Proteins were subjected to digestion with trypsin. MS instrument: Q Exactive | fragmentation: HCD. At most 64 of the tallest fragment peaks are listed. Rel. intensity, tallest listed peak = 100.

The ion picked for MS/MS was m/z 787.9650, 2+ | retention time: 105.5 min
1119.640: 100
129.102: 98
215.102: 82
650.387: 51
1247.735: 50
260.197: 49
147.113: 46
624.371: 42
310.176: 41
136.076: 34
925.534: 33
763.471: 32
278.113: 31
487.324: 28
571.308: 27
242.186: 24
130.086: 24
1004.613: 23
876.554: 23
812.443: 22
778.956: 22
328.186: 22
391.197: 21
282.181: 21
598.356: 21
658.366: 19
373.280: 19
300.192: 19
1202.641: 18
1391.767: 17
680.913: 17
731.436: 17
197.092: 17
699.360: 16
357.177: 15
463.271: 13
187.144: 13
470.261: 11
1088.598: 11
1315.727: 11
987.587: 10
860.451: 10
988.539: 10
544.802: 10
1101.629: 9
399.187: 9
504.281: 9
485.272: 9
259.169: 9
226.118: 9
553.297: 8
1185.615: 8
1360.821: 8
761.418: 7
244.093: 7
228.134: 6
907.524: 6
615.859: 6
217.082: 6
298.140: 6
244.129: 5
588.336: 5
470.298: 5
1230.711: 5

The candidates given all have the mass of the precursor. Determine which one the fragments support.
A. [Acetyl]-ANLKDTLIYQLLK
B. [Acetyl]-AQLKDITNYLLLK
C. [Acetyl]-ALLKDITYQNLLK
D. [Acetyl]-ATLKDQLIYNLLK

Option D. b and y ions matched to peaks: 7 for A, 9 for B, 10 for C and 26 for D.

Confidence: confident
Assigned peaks: y1 +K (147.113); y2 +L (260.197); y3 +L (373.280); y4 +N (487.324); y5 +Y (650.387); y6 +I (763.471); y7 +L (876.554); y8 +Q (1004.613); y9 +D (1119.640); y10 +K (1247.735); y10++ (624.371); y11 +L (1360.821); y11++ (680.913); y12++ +T (731.436); b2 +[Acetyl]-AT (215.102); b3 +L (328.186); b5 +KD (571.308); b6 +Q (699.360); b7 +L (812.443); b8 +I (925.534); b8++ (463.271); b9 +Y (1088.598); b9++ (544.802); b10 +N (1202.641); b11 +L (1315.727); b11++ (658.366); y1-H2O (129.102); y1-NH3 (130.086); y2-H2O (242.186); y4-NH3 (470.298); y8-NH3 (987.587); y9-H2O (1101.629); y10-NH3 (1230.711); y10-NH3++ (615.859); b2-H2O (197.092); b3-H2O (310.176); b5-H2O (553.297); b8-H2O (907.524); b10-NH3 (1185.615); a3 (300.192); precursor-H2O++ (778.956); internal-NL (228.134); internal-DQ (244.093); internal-KD (244.129); internal-YN (278.113); internal-DQL (357.177); internal-IYN (391.197); internal-DQLI (470.261); internal-LKDQ (485.272); internal-LIYN (504.281); imm Y (136.076)